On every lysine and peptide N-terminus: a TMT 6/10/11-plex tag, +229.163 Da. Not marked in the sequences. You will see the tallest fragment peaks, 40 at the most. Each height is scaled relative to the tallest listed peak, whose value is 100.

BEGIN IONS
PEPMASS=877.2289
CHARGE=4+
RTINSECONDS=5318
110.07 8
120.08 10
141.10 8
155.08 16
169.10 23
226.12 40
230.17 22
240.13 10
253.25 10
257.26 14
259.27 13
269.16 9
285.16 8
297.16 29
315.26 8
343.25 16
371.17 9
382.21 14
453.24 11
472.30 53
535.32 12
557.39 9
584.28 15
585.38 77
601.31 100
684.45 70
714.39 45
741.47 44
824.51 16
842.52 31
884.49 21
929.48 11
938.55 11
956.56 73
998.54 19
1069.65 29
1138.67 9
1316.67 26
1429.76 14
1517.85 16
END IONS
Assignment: IEIVGTNISTPGAAPAVNAALGNFNGILPSGQGR (prob. 90%)
Modifications: only the fixed ones
Molecular formula: C151[13C]4H254N43[15N]O48
Theoretical neutral mass: 3504.8892 Da
Precursor mass error: -0.8 ppm
Matched intensity: 90%
Backbone bonds with an ion: 14 of 33
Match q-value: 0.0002
Residues the ladder does not order: S9-A20, G22-F24, G26-I27, P29-R34
Peaks accounted for: {"120.08": "imm(F)", "141.10": "internal AP-CO", "155.08": "internal PG", "169.10": "internal AP", "226.12": "internal PGA", "230.17": "cleaved tag", "240.13": "internal AAP", "285.16": "internal AVN", "297.16": "internal PGAA", "315.26": "a1", "343.25": "b1", "382.21": "internal PAVN", "453.24": "internal PAVNA", "472.30": "b2", "557.39": "a3", "584.28": "y6-NH3", "585.38": "b3", "601.31": "y6", "684.45": "b4", "714.39": "y7", "741.47": "b5", "824.51": "b6-H2O", "842.52": "b6", "884.49": "y9", "938.55": "b7-H2O", "956.56": "b7", "998.54": "y10", "1069.65": "b8", "1138.67": "b9-H2O", "1316.67": "y13", "1429.76": "y14"}

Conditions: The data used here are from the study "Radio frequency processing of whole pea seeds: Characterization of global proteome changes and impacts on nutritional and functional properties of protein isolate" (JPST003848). Sample organism: Lathyrus oleraceus subsp. oleraceus. Proteins were subjected to digestion with trypsin. The data come from Q Exactive.